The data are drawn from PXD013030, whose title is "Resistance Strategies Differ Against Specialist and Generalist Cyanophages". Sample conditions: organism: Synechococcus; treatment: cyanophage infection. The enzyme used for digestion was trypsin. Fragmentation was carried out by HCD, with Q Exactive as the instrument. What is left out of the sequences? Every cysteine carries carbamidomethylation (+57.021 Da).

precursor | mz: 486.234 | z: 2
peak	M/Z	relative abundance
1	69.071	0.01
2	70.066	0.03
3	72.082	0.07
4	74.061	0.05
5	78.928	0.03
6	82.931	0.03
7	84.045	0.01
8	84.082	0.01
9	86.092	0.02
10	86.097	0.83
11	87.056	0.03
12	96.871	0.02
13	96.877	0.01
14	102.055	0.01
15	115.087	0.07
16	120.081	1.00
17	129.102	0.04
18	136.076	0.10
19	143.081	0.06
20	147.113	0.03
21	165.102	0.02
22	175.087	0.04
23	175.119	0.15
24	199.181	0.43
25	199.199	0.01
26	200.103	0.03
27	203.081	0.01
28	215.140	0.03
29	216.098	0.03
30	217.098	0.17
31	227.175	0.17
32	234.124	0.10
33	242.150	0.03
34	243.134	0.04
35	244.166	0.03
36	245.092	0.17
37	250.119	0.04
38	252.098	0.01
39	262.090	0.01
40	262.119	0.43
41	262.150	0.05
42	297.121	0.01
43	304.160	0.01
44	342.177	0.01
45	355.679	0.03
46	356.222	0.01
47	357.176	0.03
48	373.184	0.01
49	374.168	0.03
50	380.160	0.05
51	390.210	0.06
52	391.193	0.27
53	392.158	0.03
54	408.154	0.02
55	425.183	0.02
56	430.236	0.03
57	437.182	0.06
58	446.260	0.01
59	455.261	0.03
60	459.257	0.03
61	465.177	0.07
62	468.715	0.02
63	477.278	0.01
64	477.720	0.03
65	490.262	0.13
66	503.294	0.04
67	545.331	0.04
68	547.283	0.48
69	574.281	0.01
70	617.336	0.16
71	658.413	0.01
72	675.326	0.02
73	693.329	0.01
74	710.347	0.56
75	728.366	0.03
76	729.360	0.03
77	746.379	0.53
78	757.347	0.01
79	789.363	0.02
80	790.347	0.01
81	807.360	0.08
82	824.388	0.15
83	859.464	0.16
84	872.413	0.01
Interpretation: FNYGVSER (99%)
Chemical formula: C43H62N12O14; Calculated monoisotopic mass: 970.4508 Da; Matched intensity: 51%; Bonds covered: 7 of 7; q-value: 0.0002; Observed mass: 970.453 Da; Stretches of unproven order: none
Fragment ions: y1 175.119, y2 304.160, y3 391.193, y4 490.262, y5 547.283, y6 710.347, y6++ 355.679, y7 824.388, b2 262.119, b3 425.183, y3-H2O 373.184, y3-NH3 374.168, y7-NH3 807.360, b2-NH3 245.092, b3-NH3 408.154, b4-NH3 465.177, a2 234.124, p-NH3++ 477.720, immonium V 72.082, immonium E-H2O 84.045, immonium N 87.056, immonium E 102.055, immonium F 120.081, immonium Y 136.076
Another precursor seems to contribute: ILENLQSR, charge 2, m/z 486.78; its peaks: b2 227.175, y2 262.150, y3 390.210, y4 503.294, y5 617.336, y6 746.379, y7 859.464